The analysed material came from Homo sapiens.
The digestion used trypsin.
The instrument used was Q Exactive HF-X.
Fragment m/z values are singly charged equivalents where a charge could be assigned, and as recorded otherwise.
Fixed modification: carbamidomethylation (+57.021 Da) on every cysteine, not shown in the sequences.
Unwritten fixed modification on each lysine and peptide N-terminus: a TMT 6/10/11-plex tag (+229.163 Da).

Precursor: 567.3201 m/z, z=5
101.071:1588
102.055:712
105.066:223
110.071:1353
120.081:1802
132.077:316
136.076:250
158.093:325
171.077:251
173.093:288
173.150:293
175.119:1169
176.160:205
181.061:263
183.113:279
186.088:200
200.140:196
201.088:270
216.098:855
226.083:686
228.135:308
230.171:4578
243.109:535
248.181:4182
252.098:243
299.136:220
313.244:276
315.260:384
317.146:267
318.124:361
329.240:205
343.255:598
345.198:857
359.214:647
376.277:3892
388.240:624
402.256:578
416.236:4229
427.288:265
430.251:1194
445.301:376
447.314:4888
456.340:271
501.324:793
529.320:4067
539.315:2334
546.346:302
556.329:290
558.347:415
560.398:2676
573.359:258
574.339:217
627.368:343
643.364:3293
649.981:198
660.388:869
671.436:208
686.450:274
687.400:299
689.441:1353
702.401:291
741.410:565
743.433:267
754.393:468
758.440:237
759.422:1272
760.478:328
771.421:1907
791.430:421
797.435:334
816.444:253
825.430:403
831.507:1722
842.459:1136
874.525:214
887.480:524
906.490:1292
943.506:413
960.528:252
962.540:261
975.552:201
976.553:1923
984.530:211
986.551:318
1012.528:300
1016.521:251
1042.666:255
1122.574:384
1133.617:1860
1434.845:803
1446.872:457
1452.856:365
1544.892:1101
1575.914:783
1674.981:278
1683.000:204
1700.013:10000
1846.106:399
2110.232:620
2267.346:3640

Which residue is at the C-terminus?
K (lysine).

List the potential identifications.
DALNQATSQVESKQNAELAK 0.99

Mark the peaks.
y1 = 376.277; y2 = 447.314; y3 = 560.398; y4 = 689.441; y5 = 760.478; y6 = 874.525; y9 = 1446.872; y10 = 1575.914; y11 = 1674.981; b1 = 345.198; b2 = 416.236; b3 = 529.320; b4 = 643.364; b5 = 771.421; b6 = 842.459; b7 = 943.506; y4-H2O = 671.436; b5-NH3 = 754.393; b6-NH3 = 825.430; b8-H2O = 1012.528; a2 = 388.240; a3 = 501.324; internal-TSQ-H2O = 299.136; internal-TSQ = 317.146; internal-ESK-H2O = 556.329; internal-SKQ = 573.359; internal-ESK = 574.339; internal-SKQN = 687.400; internal-ESKQ = 702.401; imm. Q = 101.071; imm. E = 102.055; whole tag = 230.171